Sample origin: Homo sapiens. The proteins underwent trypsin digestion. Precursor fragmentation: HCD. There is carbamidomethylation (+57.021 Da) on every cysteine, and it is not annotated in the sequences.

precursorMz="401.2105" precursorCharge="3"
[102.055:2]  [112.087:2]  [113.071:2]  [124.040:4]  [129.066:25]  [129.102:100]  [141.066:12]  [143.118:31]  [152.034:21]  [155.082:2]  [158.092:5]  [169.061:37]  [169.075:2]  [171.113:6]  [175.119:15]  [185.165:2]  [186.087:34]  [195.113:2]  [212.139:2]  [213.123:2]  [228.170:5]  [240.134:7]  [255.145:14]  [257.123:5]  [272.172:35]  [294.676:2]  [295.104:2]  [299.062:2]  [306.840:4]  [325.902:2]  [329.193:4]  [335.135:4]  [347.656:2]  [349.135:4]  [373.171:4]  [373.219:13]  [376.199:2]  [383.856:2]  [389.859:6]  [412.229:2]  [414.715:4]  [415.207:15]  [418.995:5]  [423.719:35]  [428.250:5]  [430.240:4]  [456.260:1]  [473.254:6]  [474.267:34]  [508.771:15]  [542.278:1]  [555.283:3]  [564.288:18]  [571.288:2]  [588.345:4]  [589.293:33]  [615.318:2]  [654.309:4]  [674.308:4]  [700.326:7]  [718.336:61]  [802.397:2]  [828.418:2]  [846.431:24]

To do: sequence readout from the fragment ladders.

A neutral mass of 1200.610 Da follows from the precursor at m/z 401.2105 with charge 3+.

y ladder as read from the C-terminus, with water plus a proton (19.018) as the base:
y1 175.119: +156.101 = R
y2 272.172: +97.053 = P
y3 373.219: +101.047 = T
y4 474.267: +101.048 = T
y5 589.293: +115.026 = D
y6 718.336: +129.043 = E
y7 846.431: +128.095 = K
What remains between the final y ion and the whole peptide (MH+)? 355.19 = an unassigned stretch

b series (read from the N-terminus; start 1.007, a proton):
b2 186.087: +185.080 = a gap that fits A + N, or G + Q (order open)
b3 257.123: +71.036 = A

The complement of y 846.431 lies 99.07 from b 257.123: V

These singly charged ions give only part of the sequence: (185.080 Da)AVKEDTTPR.

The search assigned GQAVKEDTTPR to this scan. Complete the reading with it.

GQ weighs 185.080, for the gap of 185.080.
Its calculated mass is 1200.610 Da, and the precursor gives 1200.610.

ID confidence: 0.99
Fragment assignments: 102.055: imm(E) | 112.087: imm(R-NH3) | 143.118: internal AV-CO | 158.092: a2 | 169.061: b2-NH3 | 171.113: internal AV | 175.119: y1 | 186.087: b2 | 228.170: internal VK | 255.145: y2-NH3 | 257.123: b3 | 272.172: y2 | 373.171: internal KED | 373.219: y3 | 414.715: y7-H2O 2+ | 415.207: b8 2+ | 423.719: y7 2+ | 428.250: internal AVKE | 456.260: y4-H2O | 473.254: y8 2+ | 474.267: y4 | 508.771: y9 2+ | 564.288: y10-NH3 2+ | 571.288: y5-H2O | 589.293: y5 | 700.326: y6-H2O | 718.336: y6 | 828.418: y7-H2O | 846.431: y7